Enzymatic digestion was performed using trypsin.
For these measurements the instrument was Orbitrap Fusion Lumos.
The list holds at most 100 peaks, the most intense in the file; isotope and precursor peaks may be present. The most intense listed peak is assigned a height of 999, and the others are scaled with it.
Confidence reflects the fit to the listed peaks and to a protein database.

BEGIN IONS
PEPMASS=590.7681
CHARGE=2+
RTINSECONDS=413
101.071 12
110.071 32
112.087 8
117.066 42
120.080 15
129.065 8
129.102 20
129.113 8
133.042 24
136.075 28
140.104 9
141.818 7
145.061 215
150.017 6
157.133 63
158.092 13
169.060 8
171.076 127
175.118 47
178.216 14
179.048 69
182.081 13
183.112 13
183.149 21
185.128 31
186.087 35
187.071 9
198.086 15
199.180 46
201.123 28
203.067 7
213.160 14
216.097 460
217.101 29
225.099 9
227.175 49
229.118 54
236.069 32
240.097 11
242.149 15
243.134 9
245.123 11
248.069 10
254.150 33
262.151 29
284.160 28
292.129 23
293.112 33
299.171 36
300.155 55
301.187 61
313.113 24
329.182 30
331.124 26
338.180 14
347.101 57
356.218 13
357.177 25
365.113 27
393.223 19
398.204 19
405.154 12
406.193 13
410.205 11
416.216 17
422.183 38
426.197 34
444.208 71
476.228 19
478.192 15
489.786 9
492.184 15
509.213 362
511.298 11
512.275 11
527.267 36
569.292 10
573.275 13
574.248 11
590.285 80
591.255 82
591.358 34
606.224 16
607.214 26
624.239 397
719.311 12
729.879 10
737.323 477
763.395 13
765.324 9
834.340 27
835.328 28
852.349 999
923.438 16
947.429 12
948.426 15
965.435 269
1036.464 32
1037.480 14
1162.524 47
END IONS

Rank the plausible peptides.
1) SGALDLDSC(cam)SR, probability 0.99

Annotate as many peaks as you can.
internal-GA-CO 101.071 | immonium R-NH3 112.087 | a(2) 117.066 | internal-GA 129.065 | immonium R 129.113 | immonium C(cam) 133.042 | b(2) 145.061 | internal-AL-CO 157.133 | y(1)-NH3 158.092 | y(1) 175.118 | internal-AL 185.128 | b(3)-H2O 198.086 | internal-LD-CO 201.123 | internal-DS 203.067 | b(3) 216.097 | b(3) isotope 217.101 | internal-LD 229.118 | internal-GAL 242.149 | y(2)-NH3 245.123 | internal-SC(cam) 248.069 | y(2) 262.151 | internal-ALD 300.155 | a(4) 301.187 | b(4) 329.182 | internal-GALD 357.177 | y(3)-NH3 405.154 | a(5) 416.216 | y(3) 422.183 | b(5)-H2O 426.197 | b(5) 444.208 | y(4)-NH3 492.184 | y(4) 509.213 | y(5)-H2O 606.224 | y(5)-NH3 607.214 | y(5) 624.239 | y(6)-H2O 719.311 | y(6) 737.323 | y(7)-H2O 834.340 | y(7)-NH3 835.328 | y(7) 852.349 | y(8)-H2O 947.429 | y(8) 965.435 | y(9) 1036.464